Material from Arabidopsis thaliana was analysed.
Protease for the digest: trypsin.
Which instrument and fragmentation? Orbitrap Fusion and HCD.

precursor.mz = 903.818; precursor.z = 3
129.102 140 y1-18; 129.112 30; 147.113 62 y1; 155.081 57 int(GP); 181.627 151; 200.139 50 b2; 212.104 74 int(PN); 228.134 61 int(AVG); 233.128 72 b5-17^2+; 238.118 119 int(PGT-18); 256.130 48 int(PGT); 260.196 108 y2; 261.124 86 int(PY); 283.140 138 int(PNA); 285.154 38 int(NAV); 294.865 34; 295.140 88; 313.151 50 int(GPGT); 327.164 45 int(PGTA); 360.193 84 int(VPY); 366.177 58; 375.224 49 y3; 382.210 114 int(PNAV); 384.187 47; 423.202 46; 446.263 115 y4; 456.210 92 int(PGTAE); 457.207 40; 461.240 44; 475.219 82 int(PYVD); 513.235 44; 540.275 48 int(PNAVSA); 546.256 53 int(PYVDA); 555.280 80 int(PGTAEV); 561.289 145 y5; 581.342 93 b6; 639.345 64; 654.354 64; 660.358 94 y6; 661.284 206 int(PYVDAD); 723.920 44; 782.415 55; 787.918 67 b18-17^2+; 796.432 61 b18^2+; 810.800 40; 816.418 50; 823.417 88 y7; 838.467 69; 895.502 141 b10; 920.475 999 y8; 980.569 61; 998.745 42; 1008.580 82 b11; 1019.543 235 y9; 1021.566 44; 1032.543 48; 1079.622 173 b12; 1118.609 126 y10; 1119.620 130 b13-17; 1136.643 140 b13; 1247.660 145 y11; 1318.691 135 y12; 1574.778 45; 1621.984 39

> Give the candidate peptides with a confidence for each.
AKPNAVSAVGLAGPGTAEVVPYVDADLK (prob. 99%)